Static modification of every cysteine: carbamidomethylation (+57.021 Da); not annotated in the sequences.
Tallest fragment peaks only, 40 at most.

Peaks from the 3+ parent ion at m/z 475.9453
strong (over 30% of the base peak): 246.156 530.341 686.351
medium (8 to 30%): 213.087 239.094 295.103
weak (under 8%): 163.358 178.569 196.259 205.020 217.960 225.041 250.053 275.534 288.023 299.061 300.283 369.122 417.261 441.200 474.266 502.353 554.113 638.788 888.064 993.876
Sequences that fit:
- RIFIPLPDIDAR	fairly confident
Chemical formula: C66H108N18O17; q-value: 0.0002; From protein: Meiotic spindle formation protein mei-1 (mei-1, P34808); Protein's organism: Caenorhabditis elegans; Order not shown by the fragments: R1-F3, P5-L6, P7-D8, I9-D10, A11-R12
Peak identities: int PD at 213.087, y2 at 246.156, b3 at 417.261, int PDID at 441.200, y4 at 474.266, a4 at 502.353, b4 at 530.341, y6 at 686.351

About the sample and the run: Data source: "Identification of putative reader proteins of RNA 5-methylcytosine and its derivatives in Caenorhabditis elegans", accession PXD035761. Material from Caenorhabditis elegans was analysed. Experimental condition: material: whole worm lysate, RNA bait pulldown; time: gravid adult; medium: NGM plates with E. coli HB101. The proteins underwent trypsin digestion. Measurements were performed with Q Exactive as the instrument. The software merged each recognised isotope cluster into one peak at charge 1.